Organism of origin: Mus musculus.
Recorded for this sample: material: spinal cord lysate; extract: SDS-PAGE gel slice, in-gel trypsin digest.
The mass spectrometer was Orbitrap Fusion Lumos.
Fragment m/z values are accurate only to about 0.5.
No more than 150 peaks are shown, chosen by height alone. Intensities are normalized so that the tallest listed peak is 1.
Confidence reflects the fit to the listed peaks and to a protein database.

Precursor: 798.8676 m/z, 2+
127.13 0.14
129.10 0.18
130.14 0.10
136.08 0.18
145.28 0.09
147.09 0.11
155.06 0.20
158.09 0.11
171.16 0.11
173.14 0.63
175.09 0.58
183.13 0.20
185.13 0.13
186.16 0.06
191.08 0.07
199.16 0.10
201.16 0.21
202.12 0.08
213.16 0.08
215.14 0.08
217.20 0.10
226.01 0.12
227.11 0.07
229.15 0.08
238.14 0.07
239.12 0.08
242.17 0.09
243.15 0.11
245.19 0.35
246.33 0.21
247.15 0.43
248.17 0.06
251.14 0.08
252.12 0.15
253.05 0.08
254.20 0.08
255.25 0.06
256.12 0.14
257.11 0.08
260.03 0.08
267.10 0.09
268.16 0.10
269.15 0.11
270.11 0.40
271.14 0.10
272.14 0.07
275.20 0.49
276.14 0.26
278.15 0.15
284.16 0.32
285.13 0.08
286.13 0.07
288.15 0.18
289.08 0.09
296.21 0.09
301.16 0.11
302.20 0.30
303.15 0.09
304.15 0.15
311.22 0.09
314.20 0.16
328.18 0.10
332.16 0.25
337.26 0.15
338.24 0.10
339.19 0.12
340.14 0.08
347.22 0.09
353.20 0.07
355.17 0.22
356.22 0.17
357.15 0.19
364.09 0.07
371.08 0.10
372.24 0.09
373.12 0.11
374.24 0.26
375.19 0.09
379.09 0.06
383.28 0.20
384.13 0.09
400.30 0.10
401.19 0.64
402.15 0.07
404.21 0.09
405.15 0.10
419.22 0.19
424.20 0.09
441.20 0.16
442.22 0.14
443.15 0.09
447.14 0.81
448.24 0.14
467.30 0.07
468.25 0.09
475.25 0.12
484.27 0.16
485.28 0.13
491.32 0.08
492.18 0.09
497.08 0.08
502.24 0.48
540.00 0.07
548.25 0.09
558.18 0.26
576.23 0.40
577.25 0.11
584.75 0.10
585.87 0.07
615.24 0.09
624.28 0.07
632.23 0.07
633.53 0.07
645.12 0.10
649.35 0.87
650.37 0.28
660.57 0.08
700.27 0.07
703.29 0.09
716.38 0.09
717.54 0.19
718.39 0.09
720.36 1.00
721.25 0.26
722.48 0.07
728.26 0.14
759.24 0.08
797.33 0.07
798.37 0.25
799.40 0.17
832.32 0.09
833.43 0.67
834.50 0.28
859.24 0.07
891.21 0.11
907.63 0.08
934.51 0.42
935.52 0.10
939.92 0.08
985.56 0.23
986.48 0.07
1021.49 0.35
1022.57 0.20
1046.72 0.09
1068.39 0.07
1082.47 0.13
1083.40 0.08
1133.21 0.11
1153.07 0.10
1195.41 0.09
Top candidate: [Ammonia-loss]-QYGDESTLAFQQAR - near certain, 99%
PTMs: ammonia loss on the N-terminus
Elemental formula: C69H101N19O25
Mass error: -0.6 ppm
Bonds covered: 11 of 13
Neutral mass: 1595.721 Da
Order taken from the database: Q1-Y2, Q12-A13
Peaks accounted for:
mz,ion
136.08,Y immonium
158.09,y1-NH3
175.09,y1
229.15,y2-NH3
247.15,a2
275.20,b2
304.15,a3
314.20,b3-H2O
332.16,b3
357.15,y3-NH3
374.24,y3
375.19,y3 M+1
447.14,b4
448.24,b4 M+1
484.27,y4-H2O
502.24,y4
558.18,b5-H2O
576.23,b5
577.25,b5 M+1
632.23,y5-NH3
633.53,y11^2
645.12,b6-H2O
649.35,y5
650.37,y5 M+1
720.36,y6
721.25,y6 M+1
833.43,y7
834.50,y7 M+1
934.51,y8
935.52,y8 M+1
1021.49,y9
1022.57,y9 M+1